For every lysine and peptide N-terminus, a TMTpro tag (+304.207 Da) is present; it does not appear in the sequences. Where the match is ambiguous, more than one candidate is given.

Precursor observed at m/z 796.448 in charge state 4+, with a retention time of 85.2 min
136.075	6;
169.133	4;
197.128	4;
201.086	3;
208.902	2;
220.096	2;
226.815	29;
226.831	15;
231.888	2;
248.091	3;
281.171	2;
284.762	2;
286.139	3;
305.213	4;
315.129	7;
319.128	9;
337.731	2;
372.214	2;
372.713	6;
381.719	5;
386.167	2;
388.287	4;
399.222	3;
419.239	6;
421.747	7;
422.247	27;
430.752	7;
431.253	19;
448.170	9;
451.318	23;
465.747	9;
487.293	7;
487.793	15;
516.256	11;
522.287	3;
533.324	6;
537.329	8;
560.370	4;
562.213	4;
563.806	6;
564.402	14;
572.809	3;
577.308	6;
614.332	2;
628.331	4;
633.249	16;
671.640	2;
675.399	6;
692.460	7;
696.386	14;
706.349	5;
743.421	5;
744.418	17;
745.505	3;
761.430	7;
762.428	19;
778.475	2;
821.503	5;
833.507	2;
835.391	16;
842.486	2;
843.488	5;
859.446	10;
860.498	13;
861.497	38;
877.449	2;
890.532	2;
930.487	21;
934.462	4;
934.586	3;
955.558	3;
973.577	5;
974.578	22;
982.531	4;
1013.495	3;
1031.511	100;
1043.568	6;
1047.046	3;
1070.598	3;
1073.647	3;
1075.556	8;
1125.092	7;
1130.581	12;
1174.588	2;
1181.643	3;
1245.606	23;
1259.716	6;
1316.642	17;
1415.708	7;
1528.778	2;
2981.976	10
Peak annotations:
- 136.075: immonium Y
- 305.213: cleaved tag
- 451.318: y1
- 533.324: b2
- 537.329: y7-NH3 2+
- 564.402: y2
- 692.460: y3
- 696.386: b3
- 821.503: y4
- 859.446: b4
- 930.487: b5
- 934.586: y5
- 955.558: y11 2+
- 982.531: b11 2+
- 1043.568: b6
- 1047.046: b12 2+
- 1070.598: y13 2+
- 1073.647: y7-NH3
- 1075.556: b13 2+
- 1125.092: b14 2+
- 1181.643: b15 2+
Top hit: EVYYALTEEEKEGVLEQLK
Estimated probability: 0.99
Competing matches: none close
PTMs: only the fixed ones
Formula: C126[13C]21H235N25[15N]6O45
Calculated monoisotopic mass: 3181.7580 Da
Backbone bonds with an ion: 14 of 18
Order not shown by the fragments: E1-V2, T7-E8, E9-K11
Further peaks fit a co-eluting peptide: VGVDSVLVADVPVEESAPFR [z=3] - y3 419.239, b3 560.370, y5 577.308, b4 675.399, y6 706.349, b5 762.428, y7 835.391, b6 861.497, y8 934.462, b7 974.578, y9 1031.511, y10 1130.581, y11 1245.606, b10 1259.716, y12 1316.642, y13 1415.708

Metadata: Enzyme used for proteolysis: trypsin. The mass spectrometer was Orbitrap Fusion Lumos.